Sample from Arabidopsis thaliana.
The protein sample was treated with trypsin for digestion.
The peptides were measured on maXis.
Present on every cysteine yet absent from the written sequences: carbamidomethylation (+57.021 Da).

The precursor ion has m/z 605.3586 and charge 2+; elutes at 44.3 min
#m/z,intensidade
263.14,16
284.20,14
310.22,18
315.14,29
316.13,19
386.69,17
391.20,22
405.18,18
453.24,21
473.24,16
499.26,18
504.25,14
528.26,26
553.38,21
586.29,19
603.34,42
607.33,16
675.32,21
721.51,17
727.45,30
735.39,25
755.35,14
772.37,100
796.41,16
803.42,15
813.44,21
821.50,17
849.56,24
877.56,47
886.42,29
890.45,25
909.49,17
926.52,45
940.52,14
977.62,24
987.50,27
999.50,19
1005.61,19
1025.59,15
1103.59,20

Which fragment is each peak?
y6 (813.44) | y7 (926.52) | y8 (1025.59) | b3 (284.20) | b5 (553.38) | b8 (877.56) | b9 (1005.61) | y2-H2O (315.14) | y2-NH3 (316.13) | y6-NH3 (796.41) | y7-NH3 (909.49) | a8 (849.56) | a9 (977.62) | int. PVQQ (453.24)

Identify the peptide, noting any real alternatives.
ALVIRPVQQW (99%)

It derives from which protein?
Nuclear pore complex protein NUP98A (NUP98A, Q8RY25), residues 771 to 780; it is shared, with other genes numbering 2.

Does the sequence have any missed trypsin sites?
No missed cleavages.

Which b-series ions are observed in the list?
b3, b5, b8 and b9.